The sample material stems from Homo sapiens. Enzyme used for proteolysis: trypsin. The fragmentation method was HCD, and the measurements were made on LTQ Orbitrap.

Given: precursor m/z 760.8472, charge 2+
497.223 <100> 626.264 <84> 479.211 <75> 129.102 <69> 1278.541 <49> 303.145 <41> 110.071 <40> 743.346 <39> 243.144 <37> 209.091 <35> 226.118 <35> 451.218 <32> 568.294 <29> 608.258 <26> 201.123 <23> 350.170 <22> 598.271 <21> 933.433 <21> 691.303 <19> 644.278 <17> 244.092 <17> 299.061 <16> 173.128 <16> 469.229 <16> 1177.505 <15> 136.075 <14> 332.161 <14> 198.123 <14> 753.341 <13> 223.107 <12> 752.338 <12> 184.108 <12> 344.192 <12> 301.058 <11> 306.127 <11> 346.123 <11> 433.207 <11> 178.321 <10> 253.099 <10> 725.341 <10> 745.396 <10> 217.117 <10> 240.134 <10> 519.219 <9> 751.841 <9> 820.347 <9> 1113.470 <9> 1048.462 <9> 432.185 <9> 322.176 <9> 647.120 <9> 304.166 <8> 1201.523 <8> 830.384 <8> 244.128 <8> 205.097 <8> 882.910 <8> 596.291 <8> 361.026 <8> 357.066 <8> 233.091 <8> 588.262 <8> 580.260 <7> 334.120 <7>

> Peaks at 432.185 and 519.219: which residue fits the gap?
The separation is 87.034, consistent with serine (S) at residue mass 87.032.

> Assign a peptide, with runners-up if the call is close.
NKTEDLEATSEHF
Assignment confidence: very strong

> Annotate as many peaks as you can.
110.071 (imm H), 226.118 (b2-NH3), 243.144 (b2), 303.145 (y2), 344.192 (b3), 346.123 (int(TED)), 432.185 (y3), 451.218 (b8++), 519.219 (y4), 588.262 (b5), 691.303 (y6), 751.841 (prec-H2O++), 752.338 (prec-NH3++), 820.347 (y7), 830.384 (b7), 933.433 (y8), 1048.462 (y9), 1177.505 (y10), 1201.523 (b11-NH3), 1278.541 (y11)

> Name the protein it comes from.
Vesicle-associated membrane protein 8 (VAMP8, Q9BV40), residues 46 to 58.

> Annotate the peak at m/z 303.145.
The annotation at m/z 303.145 is y2, which stands for the last 2 residues (HF), charge 1+.